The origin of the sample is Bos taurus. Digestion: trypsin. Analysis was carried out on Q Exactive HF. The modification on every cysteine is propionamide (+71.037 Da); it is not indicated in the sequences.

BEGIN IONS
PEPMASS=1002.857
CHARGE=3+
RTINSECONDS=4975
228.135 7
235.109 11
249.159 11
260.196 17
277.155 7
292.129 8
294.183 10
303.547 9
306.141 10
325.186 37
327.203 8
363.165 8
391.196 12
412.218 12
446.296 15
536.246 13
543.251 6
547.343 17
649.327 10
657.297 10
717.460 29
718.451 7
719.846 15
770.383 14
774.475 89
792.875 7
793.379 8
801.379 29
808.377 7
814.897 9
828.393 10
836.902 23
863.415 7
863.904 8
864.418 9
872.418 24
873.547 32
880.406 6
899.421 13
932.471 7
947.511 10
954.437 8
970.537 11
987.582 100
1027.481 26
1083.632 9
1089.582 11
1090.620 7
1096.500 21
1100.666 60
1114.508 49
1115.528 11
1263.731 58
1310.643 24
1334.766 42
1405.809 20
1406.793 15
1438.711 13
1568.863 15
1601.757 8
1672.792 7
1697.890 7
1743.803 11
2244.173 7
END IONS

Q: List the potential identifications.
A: YLHENLEQSPVQYAAYINVGGITSVIK (very strong, 99%)

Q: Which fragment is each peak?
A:
ion	m/z
y2	260.196
y4	446.296
y5	547.343
y7	717.460
y8	774.475
y9	873.547
y10	987.582
y11	1100.666
y12	1263.731
y13	1334.766
y14	1405.809
y15	1568.863
b2	277.155
b4	543.251
b5	657.297
b6	770.383
b7	899.421
b8	1027.481
b9	1114.508
b11	1310.643
b12	1438.711
b12++	719.846
b13	1601.757
b13++	801.379
b14	1672.792
b14++	836.902
b15++	872.418
y11-NH3	1083.632
b9-H2O	1096.500
b13-NH3++	792.875
b14-NH3++	828.393
b15-H2O++	863.415
b15-NH3++	863.904
a2	249.159
internal-NL	228.135
internal-YA	235.109
internal-QY	292.129
internal-YAA	306.141
internal-PVQ	325.186
internal-INV	327.203
internal-QYA	363.165
internal-VQY	391.196
internal-QSPV	412.218
b13-NH3++ iso1	793.379

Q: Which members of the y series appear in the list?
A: y2, y4, y5, y7, y8, y9, y10, y11, y12, y13, y14 and y15.

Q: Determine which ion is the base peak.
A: Assignment for m/z 987.582: y10, i.e. the last 10 residues (NVGGITSVIK), charge 1+.

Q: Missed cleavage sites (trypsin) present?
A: No missed cleavages.